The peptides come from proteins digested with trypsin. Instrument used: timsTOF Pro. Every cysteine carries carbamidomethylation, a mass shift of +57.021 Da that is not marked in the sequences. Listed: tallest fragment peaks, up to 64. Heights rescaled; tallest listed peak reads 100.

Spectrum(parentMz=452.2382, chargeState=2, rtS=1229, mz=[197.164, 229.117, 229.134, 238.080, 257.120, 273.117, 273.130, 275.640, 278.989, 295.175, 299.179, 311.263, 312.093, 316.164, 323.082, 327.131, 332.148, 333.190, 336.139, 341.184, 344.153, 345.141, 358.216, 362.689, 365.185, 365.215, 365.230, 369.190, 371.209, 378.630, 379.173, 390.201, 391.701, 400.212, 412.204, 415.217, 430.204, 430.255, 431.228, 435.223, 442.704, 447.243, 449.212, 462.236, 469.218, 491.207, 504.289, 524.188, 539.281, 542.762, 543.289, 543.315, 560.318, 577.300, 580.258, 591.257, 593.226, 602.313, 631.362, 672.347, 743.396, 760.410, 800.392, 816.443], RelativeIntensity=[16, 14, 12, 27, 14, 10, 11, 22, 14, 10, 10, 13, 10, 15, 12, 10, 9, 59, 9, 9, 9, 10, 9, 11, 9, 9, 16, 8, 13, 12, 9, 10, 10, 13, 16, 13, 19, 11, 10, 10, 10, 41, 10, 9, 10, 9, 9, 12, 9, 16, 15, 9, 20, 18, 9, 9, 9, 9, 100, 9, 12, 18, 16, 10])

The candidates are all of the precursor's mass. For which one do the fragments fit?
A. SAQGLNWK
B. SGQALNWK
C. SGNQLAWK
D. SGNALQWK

B = SGQALNWK.

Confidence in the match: 99%
Labelled peaks: 631.362 is y5, 333.190 is y2, 447.243 is y3, 560.318 is y4, 430.204 is y3-NH3, 316.164 is y2-NH3, 543.289 is y4-NH3, 400.212 is y7-NH3 2+, 273.117 is b3, 816.443 is y7, 327.131 is b4-NH3, 344.153 is b4